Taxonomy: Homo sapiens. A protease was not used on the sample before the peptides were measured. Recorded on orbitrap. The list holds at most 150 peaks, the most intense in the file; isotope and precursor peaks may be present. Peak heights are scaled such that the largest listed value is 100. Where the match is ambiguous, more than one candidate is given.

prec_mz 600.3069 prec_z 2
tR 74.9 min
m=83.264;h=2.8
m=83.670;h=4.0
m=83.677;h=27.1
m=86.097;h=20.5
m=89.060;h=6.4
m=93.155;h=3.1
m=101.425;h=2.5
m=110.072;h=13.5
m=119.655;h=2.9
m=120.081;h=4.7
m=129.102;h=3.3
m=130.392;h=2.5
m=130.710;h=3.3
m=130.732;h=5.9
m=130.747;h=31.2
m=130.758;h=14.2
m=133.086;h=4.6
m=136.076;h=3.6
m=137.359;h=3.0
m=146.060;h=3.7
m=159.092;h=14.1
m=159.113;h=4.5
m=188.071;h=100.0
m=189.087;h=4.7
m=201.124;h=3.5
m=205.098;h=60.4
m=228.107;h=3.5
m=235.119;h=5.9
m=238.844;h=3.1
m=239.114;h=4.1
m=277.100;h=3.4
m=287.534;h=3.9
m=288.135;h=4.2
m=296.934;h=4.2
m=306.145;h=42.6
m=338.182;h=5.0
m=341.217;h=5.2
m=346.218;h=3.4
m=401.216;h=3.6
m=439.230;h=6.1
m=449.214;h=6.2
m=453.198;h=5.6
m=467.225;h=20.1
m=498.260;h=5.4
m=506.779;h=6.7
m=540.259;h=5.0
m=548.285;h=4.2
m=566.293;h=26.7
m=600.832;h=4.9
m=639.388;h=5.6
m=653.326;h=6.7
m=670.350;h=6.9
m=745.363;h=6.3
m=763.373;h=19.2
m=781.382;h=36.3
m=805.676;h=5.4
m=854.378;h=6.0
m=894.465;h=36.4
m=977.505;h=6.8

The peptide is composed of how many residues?
Residue count: 10.

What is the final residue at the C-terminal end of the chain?
The residue is tryptophan (W).

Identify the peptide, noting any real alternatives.
EVTHVSQLTW
Est. probability: 0.99

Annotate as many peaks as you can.
y1: 205.098
y2: 306.145
b4: 467.225
b5: 566.293
b6: 653.326
b7: 781.382
b8: 894.465
b9(2+): 498.260
y2-H2O: 288.135
y3-H2O: 401.216
b4-H2O: 449.214
b5-H2O: 548.285
b7-H2O: 763.373
b8-NH3(2+): 439.230
b9-H2O: 977.505
a2: 201.124
int TH: 239.114
int VTH: 338.182
Imm-L/I: 86.097
Imm-H: 110.072
Imm-W: 159.092

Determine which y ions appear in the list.
y1 and y2.

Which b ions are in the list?
b4, b5, b6, b7, b8 and b9.

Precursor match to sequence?
The computed m/z is 600.3064; the error is therefore +0.8 ppm.